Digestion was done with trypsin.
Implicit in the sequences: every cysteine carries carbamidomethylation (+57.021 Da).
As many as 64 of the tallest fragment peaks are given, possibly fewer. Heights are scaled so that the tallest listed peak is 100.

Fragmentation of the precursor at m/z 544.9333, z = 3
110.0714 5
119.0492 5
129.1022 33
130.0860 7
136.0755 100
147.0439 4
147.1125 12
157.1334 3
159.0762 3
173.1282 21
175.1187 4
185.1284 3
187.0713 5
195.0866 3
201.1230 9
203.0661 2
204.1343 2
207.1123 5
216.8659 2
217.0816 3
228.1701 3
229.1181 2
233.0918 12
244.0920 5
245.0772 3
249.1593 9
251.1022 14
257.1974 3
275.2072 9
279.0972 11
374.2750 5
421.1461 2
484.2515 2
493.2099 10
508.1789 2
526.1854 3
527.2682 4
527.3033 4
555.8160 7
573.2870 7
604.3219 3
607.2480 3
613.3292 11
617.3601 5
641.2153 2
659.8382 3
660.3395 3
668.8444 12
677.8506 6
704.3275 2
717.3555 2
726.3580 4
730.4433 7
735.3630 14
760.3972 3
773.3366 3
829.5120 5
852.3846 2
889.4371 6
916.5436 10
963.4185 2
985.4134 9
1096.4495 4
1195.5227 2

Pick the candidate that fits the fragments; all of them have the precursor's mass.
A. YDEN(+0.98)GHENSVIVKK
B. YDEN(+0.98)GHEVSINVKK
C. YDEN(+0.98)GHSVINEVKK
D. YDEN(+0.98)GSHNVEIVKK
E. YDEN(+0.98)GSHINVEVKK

C.

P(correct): 99%
Fragment assignments: {"110.0714": "H immonium", "129.1022": "y1-H2O", "130.0860": "y1-NH3", "136.0755": "Y immonium", "147.1125": "y1", "195.0866": "GH internal", "201.1230": "EV-CO internal", "217.0816": "DE-CO internal", "228.1701": "VK internal", "229.1181": "EV internal", "244.0920": "NE internal", "245.0772": "DE internal", "251.1022": "a2", "257.1974": "y2-H2O", "275.2072": "y2", "279.0972": "b2", "374.2750": "y3", "527.3033": "y9^2", "555.8160": "y10^2", "604.3219": "y11-H2O^2", "613.3292": "y11^2", "617.3601": "y5", "668.8444": "y12-H2O^2", "677.8506": "y12^2", "726.3580": "y13-H2O^2", "730.4433": "y6", "735.3630": "y13^2", "829.5120": "y7", "916.5436": "y8"}